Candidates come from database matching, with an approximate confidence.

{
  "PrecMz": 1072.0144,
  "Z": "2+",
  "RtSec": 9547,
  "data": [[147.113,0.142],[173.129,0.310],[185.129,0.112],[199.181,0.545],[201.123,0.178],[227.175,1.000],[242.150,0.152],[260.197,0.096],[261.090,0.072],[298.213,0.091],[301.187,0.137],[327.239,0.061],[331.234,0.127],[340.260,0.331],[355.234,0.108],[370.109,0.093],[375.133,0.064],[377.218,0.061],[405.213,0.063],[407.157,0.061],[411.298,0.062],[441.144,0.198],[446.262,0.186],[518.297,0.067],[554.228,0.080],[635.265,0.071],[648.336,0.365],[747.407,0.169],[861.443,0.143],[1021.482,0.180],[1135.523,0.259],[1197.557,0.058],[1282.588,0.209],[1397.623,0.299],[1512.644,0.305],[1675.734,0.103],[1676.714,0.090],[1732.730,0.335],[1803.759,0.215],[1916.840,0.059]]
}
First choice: LLLAGYDDFNC[Carbamidomethyl]NVW[Oxidation]DALK
Assignment confidence: 90%
Modified residues: carbamidomethylation on C11 and oxidation on W14 | Calculated mass: 2142.0092 Da | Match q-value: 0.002 | Taxon: Mus musculus | Residues whose order the peaks leave open: G5-Y6
Marked peaks: y1 = 147.113; y2 = 260.197; y3 = 331.234; y4 = 446.262; y5 = 648.336; y6 = 747.407; y8 = 1021.482; y9 = 1135.523; y11 = 1397.623; y12 = 1512.644; y14 = 1732.730; y15 = 1803.759; y16 = 1916.840; b2 = 227.175; b3 = 340.260; b4 = 411.298; b8 = 861.443; b11 = 1282.588; a2 = 199.181; internal-LA = 185.129; internal-LAG = 242.150; internal-LLA = 298.213; internal-LLAG = 355.234; internal-LAGY = 405.213; internal-AGYD = 407.157

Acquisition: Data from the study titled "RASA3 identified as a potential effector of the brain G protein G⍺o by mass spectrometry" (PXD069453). This sample is of Mus musculus origin. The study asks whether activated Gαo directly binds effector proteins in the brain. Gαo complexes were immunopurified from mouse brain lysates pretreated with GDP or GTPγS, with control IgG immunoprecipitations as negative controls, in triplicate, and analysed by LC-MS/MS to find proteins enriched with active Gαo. Conditions of this sample: material: whole brain lysate immunoprecipitate; treatment: anti-Gαo IP, GDP; dose: 100 µM nucleotide; extract: gel plug in-gel tryptic digest. Proteolytic enzyme: trypsin. Run on Q Exactive Plus, fragmented with HCD.